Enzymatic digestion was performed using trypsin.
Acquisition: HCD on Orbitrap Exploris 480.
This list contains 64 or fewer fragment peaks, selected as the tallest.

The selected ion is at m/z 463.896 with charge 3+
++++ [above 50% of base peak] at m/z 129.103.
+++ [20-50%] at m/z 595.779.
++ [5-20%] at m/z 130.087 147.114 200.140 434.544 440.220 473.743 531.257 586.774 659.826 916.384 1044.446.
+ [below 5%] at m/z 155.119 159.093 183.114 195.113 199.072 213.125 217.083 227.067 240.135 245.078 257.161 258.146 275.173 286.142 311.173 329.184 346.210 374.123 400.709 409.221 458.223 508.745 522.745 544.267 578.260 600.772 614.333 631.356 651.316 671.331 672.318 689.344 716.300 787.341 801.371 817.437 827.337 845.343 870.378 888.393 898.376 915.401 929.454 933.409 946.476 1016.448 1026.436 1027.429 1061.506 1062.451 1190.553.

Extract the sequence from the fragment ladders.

The 3+ precursor ion, m/z 463.896, has neutral mass 1388.666 Da.

y ladder as read from the C-terminus, with water plus a proton (19.018) as the base:
y1 147.114: +128.096 = K
y2 275.173: +128.059 = Q
y3 346.210: +71.037 = A
y5 631.356: +285.146 = a mass that would fit E + R, or V + W
y6 817.437: +186.081 = W
y7 946.476: +129.039 = E
y8 1061.506: +115.030 = D
y9 1190.553: +129.047 = E
What is left from the last y ion to MH+: 199.12 = a mass that would fit A + K

b ions in order from the N-terminus, measured from a proton (1.007):
b2 200.140: +199.133 = a mass that would fit A + K
b3 329.184: +129.044 = E

Partial sequence: {199.133}EDEW{285.146}AQK.

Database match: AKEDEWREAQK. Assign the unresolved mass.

- AK: calculated 199.132, observed 199.133
- RE: calculated 285.144, observed 285.146
The peptide's calculated mass is 1388.668 Da.

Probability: 99%
Peak annotations: y1-H2O (129.103), y9++ (595.779), y1 (147.114), y1-NH3 (130.087), y9-H2O++ (586.774), y8++ (531.257), y10+++ (440.220), y10++ (659.826), b2 (200.140), y7++ (473.743), y2-NH3 (258.146), y6++ (409.221), b8++ (522.745), y6 (817.437), internal ED (245.078), imm(W) (159.093), internal ED-H2O (227.067), b2-NH3 (183.114), y8 (1061.506), y3 (346.210), internal ED-CO (217.083), y2-H2O (257.161), y7 (946.476), b3 (329.184), b7++ (458.223), b3-H2O (311.173), y10-NH3++ (651.316), y5 (631.356), internal EDE (374.123), y5-NH3 (614.333), y6-NH3++ (400.709), y9 (1190.553), y2 (275.173), y7-NH3 (929.454)